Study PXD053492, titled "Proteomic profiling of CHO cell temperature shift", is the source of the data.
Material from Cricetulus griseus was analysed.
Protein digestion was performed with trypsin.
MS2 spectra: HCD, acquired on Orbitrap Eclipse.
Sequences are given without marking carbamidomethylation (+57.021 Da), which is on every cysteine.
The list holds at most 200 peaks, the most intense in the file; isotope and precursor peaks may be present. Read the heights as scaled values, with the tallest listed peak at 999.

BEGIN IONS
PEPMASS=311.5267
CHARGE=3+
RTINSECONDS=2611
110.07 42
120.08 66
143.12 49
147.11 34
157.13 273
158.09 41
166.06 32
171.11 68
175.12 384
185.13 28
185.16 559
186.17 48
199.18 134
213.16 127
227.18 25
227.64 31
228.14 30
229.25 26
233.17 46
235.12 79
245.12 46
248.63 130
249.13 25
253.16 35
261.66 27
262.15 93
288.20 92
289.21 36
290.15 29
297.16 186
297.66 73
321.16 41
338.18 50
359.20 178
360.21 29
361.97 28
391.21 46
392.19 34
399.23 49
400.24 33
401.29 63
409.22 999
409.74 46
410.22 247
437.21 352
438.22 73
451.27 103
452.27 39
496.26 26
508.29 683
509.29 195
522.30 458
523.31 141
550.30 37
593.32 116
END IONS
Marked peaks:
- 175.12: y1
- 297.16: y5^2
- 359.20: y3
- 199.18: a2
- 248.63: y4^2
- 593.32: y5
- 262.15: y2
- 297.66: y5^2+i
- 245.12: y2-17
- 110.07: imm(H)
- 158.09: y1-17
- 360.21: y3+i
- 496.26: y4
- 227.18: b2
Top hit: LILPHPSR (99%)
PTMs: none
Elemental formula: C43H73N13O10
Calculated mass: 931.5603 Da
Share of listed intensity explained: 22%
Backbone bonds with an ion: 6 of 7
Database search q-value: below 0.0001
Order taken from the database: none